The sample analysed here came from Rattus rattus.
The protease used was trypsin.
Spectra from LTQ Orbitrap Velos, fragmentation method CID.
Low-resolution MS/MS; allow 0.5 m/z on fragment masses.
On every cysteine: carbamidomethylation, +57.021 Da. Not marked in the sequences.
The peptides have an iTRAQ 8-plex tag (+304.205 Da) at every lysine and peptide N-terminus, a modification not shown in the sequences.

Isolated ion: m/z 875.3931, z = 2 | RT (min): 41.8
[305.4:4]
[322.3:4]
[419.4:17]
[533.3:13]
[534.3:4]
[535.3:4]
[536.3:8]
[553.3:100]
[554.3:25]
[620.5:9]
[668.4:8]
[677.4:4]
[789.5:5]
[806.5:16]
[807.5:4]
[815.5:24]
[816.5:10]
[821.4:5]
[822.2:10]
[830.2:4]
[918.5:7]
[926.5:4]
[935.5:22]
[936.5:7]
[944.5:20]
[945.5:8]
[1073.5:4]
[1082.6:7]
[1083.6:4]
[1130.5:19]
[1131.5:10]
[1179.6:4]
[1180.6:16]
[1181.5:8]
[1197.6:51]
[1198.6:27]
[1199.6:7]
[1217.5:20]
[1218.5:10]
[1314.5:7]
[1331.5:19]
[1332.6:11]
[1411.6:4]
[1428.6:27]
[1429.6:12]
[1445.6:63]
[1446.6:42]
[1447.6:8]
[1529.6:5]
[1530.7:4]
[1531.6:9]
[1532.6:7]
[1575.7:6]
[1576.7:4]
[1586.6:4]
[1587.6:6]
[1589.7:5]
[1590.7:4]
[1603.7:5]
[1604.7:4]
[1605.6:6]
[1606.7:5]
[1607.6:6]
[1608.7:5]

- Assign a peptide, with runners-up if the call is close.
  NNSGEEFDCAFR (confident, 99%)

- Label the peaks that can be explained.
  553.3 (y4); 1197.6 (b8); 1198.6 (b8 M+1); 1428.6 (b10); 554.3 (y4 M+1); 815.5 (y6); 935.5 (b6); 944.5 (y7); 1217.5 (y10); 1331.5 (y11); 1130.5 (y9); 419.4 (b1); 806.5 (b5); 1180.6 (b8-NH3); 533.3 (b2); 1429.6 (b10 M+1); 1332.6 (y11 M+1); 1218.5 (y10 M+1); 1131.5 (y9 M+1); 816.5 (y6 M+1); 620.5 (b3); 668.4 (y5); 945.5 (y7 M+1); 1181.5 (b8-NH3 M+1); 536.3 (y4-NH3); 936.5 (b6 M+1); 1082.6 (b7); 1314.5 (y11-NH3); 918.5 (b6-NH3); 1575.7 (b11); 789.5 (b5-NH3); 1411.6 (b10-NH3); 534.3 (b2 M+1); 1576.7 (b11 M+1); 677.4 (b4); 1073.5 (y8); 926.5 (y7-H2O); 1083.6 (b7 M+1); 807.5 (b5 M+1); 305.4 (y2-NH3); 1179.6 (b8-H2O); 322.3 (y2)

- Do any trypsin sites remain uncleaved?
  No site was missed.

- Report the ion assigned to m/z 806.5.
  At m/z 806.5: b5, corresponding to the first 5 residues (NNSGE), charge 1+.